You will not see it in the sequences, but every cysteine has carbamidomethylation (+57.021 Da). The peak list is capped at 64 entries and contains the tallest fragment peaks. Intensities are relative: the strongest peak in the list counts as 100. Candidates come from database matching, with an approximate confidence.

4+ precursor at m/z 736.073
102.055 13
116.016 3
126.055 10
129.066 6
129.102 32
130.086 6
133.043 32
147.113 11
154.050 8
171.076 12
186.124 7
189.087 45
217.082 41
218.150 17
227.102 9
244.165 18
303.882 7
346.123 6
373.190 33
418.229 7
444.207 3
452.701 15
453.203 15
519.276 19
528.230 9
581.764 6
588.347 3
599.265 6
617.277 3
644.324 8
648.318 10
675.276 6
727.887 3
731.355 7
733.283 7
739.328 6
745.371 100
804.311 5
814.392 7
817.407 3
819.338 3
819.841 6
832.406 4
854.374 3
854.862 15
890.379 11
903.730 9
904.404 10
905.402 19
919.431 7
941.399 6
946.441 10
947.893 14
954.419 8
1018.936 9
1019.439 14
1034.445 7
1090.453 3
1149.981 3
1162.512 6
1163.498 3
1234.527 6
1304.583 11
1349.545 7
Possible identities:
* SEEGKLSTSQDAACKDAEECPETAEAK (confidence 99%)
Modified residues: only the fixed ones
Monoisotopic mass: 2940.2601 Da
Matched intensity: 81%
Backbone bonds with an ion: 22 of 26
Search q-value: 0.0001
Neutral mass: 2940.263 Da
Order taken from the database: S1-E2, G4-L6, A24-E25
Identified fragments: 102.055 (immonium E); 129.102 (y1-H2O); 130.086 (y1-NH3); 133.043 (immonium C(cam)); 147.113 (y1); 186.124 (GK internal); 189.087 (a2); 217.082 (b2); 218.150 (y2); 227.102 (PE internal); 346.123 (b3); 373.190 (y7 2+); 418.229 (y4); 444.207 (EEGK internal); 453.203 (y8 2+); 519.276 (y5); 528.230 (PETAE internal); 581.764 (b11 2+); 599.265 (PETAEA internal); 617.277 (b12 2+); 644.324 (b6); 648.318 (y6); 675.276 (y12 2+); 731.355 (b7); 739.328 (y13 2+); 745.371 (y7); 814.392 (b8-H2O); 819.338 (y14 2+); 819.841 (y14 2+ isotope); 832.406 (b8); 854.374 (b16 2+); 854.862 (y15 2+); 890.379 (y16 2+); 905.402 (y8); 919.431 (b9); 947.893 (y17 2+); 954.419 (b18 2+); 1018.936 (b19 2+); 1019.439 (b19 2+ isotope); 1034.445 (y9); 1090.453 (b20-NH3 2+); 1162.512 (b11); 1163.498 (y10); 1234.527 (y11); 1304.583 (b13); 1349.545 (y12)

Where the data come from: Species: Homo sapiens. Experimental condition: material: right atrium biopsy; clinical group: mitral valve regurgitation; fraction: 5. The protease used was trypsin. The fragmentation method was HCD, and the measurements were made on Q Exactive.